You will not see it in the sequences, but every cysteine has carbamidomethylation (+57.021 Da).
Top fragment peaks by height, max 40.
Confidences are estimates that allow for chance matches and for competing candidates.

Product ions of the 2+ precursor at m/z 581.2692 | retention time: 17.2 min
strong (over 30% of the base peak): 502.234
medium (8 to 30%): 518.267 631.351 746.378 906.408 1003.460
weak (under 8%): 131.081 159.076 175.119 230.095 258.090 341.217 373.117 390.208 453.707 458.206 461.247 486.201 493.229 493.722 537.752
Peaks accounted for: {"a2": 131.081, "b2": 159.076, "y1": 175.119, "internal PC-CO": 230.095, "internal PC": 258.090, "internal PCD": 373.117, "y3": 390.208, "y8²⁺": 453.707, "y4": 461.247, "internal PCDL": 486.201, "y9-H2O²⁺": 493.229, "y9-NH3²⁺": 493.722, "y9²⁺": 502.234, "y5": 518.267, "y10²⁺": 537.752, "y6": 631.351, "y7": 746.378, "y8": 906.408, "y9": 1003.460}
Candidate: SAPCDLGASQR [firm]
Calculated mass: 1160.5244 Da; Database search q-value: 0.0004; Neutral mass: 1160.524 Da; Order not fixed by the main ion series: S9-Q10

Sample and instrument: The sample: run type: standard; material: synthetic tryptic peptide pool. Fragmentation was carried out by HCD, with Orbitrap Fusion ETD as the instrument. Origin: chemical peptide synthesis.